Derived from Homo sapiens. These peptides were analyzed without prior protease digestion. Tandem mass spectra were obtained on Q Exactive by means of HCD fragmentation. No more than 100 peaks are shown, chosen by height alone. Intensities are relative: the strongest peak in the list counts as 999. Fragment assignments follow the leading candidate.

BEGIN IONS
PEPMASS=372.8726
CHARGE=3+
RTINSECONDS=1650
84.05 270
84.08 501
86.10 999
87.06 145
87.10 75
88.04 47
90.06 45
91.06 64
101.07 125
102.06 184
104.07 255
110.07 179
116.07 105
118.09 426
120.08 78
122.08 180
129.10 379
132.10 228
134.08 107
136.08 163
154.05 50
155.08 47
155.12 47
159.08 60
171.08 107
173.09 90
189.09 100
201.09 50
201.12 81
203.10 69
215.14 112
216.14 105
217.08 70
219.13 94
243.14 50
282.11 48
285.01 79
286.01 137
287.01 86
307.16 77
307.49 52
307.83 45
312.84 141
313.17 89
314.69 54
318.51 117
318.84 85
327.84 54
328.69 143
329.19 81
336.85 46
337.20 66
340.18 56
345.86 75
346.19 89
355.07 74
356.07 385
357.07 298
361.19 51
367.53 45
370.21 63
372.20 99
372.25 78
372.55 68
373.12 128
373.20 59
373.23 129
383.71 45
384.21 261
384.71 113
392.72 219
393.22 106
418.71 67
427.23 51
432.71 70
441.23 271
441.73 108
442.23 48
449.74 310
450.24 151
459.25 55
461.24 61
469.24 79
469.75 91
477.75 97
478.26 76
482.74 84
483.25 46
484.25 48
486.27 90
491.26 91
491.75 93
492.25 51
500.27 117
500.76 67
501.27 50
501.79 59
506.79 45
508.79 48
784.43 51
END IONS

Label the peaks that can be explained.
84.05 Imm-E-H2O; 84.08 Imm-K-NH3; 86.10 Imm-L/I; 87.06 Imm-N; 87.10 Imm-L/I isotope; 101.07 Imm-Q; 102.06 Imm-E; 118.09 y_1; 201.12 y_2-H2O; 219.13 y_2; 328.69 b_5^2+; 329.19 b_5^2+ isotope; 383.71 b_6-H2O^2+; 384.21 b_6-NH3^2+; 384.71 b_6-NH3^2+ isotope; 392.72 b_6^2+; 393.22 b_6^2+ isotope; 441.23 b_7-NH3^2+; 441.73 b_7-NH3^2+ isotope; 442.23 b_7-NH3^2+ 2nd isotope; 449.74 b_7^2+; 450.24 b_7^2+ isotope; 461.24 y_4; 491.26 b_8-H2O^2+; 491.75 b_8-NH3^2+; 492.25 b_8-NH3^2+ isotope; 500.27 b_8^2+; 784.43 b_6

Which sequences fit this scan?
1. KERELQNTV (confidence 99%)